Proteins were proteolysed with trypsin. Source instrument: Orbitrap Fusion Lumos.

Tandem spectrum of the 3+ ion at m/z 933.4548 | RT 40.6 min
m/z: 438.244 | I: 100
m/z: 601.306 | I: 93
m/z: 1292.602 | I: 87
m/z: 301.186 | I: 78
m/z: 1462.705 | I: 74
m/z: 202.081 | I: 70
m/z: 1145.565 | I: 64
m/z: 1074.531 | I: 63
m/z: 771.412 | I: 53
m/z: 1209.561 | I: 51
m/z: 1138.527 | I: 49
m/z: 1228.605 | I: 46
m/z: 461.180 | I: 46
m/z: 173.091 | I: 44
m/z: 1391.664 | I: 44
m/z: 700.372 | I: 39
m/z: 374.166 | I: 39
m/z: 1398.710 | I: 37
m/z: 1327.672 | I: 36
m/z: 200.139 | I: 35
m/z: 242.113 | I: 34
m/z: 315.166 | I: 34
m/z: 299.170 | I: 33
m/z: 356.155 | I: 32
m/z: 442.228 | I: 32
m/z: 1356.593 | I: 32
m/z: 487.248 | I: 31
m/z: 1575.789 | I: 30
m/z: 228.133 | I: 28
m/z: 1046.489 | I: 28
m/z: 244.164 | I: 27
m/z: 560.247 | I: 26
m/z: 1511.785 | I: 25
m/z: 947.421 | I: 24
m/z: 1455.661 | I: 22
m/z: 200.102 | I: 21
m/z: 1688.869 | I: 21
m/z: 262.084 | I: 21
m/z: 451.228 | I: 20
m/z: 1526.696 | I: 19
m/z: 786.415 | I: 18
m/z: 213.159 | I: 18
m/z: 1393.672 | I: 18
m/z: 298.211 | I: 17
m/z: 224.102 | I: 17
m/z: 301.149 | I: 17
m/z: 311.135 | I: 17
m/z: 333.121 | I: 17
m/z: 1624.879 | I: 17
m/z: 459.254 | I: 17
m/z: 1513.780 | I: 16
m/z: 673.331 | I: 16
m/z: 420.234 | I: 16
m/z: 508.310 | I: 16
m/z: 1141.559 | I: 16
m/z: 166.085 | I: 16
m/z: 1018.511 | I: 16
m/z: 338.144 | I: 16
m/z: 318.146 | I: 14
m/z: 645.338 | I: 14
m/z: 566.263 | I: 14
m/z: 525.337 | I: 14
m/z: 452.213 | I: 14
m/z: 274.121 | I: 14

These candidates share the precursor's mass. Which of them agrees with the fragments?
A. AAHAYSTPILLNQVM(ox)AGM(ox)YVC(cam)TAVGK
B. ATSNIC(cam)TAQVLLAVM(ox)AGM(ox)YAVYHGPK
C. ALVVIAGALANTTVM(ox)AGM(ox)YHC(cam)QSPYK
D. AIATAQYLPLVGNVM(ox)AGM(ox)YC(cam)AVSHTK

Best fit: B
b and y ions matched: 0 for A, 16 for B, 0 for C and 0 for D.

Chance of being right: 99%
Fragment annotation: 173.091 b2+; 242.113 b3-H2O+; 244.164 y2+; 298.211 LLA internal; 299.170 AQV internal; 301.149 TAQ internal; 301.186 y3+; 315.166 SNI internal; 318.146 AVM(ox) internal; 333.121 C(cam)TA internal; 356.155 b4-H2O+; 374.166 b4+; 420.234 y4-H2O+; 438.244 y4+; 459.254 a5+; 461.180 C(cam)TAQ internal; 487.248 b5+; 601.306 y5+; 700.372 y6+; 771.412 y7+; 947.421 b9+; 1046.489 b10+; 1074.531 y10-CH4SO+; 1138.527 y10+; 1141.559 b11-H2O+; 1145.565 y11-CH4SO+; 1209.561 y11+; 1292.602 y12-CH4SO+; 1356.593 y12+; 1391.664 y13-CH4SO+; 1455.661 y13+; 1462.705 y14-CH4SO+; 1526.696 y14+; 1575.789 y15-CH4SO+; 1688.869 y16-CH4SO+